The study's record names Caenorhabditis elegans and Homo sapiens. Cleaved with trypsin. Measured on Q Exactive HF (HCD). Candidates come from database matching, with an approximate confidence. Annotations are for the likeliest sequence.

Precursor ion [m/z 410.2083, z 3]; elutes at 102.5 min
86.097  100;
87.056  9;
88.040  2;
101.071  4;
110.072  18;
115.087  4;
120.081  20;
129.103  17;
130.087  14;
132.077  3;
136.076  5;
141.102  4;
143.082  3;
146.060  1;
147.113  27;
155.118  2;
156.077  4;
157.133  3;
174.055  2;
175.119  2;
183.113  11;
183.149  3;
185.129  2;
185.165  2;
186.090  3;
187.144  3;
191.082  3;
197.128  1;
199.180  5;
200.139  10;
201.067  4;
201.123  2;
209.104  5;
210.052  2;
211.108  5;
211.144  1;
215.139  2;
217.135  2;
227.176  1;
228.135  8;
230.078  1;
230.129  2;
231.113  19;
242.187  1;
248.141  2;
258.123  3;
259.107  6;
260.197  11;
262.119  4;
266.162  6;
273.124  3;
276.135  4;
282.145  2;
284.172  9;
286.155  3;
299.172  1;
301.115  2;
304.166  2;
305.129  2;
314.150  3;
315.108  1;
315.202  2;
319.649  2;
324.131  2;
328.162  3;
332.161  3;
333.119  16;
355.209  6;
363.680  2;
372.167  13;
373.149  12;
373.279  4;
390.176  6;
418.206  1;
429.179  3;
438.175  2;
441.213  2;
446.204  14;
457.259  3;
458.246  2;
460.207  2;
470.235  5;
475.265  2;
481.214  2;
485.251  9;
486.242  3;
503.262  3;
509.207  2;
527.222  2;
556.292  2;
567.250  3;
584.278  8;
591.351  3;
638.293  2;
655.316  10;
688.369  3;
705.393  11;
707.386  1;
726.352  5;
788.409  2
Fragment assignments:
147.113,y1
284.172,y2
355.209,y3
470.235,y4
584.278,y5
655.316,y6
328.162,y6^2
726.352,y7
363.680,y7^2
276.135,b2
390.176,b3
503.262,b4
129.103,y1-H2O
130.087,y1-NH3
266.162,y2-H2O
567.250,y5-NH3
638.293,y6-NH3
319.649,y6-NH3^2
258.123,b2-H2O
259.107,b2-NH3
372.167,b3-H2O
373.149,b3-NH3
485.251,b4-H2O
556.292,b5-H2O
101.071,a1
248.141,a2
475.265,a4
115.087,int AA-CO
143.082,int AA
157.133,int LA-CO
185.129,int LA
200.139,int NL-CO
209.104,int AH
228.135,int NL
230.078,int ND
262.119,int FN
299.172,int NLA
301.115,int AND
324.131,int DAH
438.175,int NDAH
86.097,imm L/I
87.056,imm N
88.040,imm D
110.072,imm H
120.081,imm F
Sequence: QFNLAANDAHK 0.99
Mods: none | Chemical formula: C53H81N17O17 | Calculated monoisotopic mass: 1227.5996 Da | Error: +2.8 ppm | Explained intensity: 66% | Backbone bonds with an ion: 9 of 10 | Protein: Probable voltage-dependent anion-selective channel (vdac-1, Q21752) | Protein's organism: Caenorhabditis elegans | Peptide ends: one end was not made by the enzyme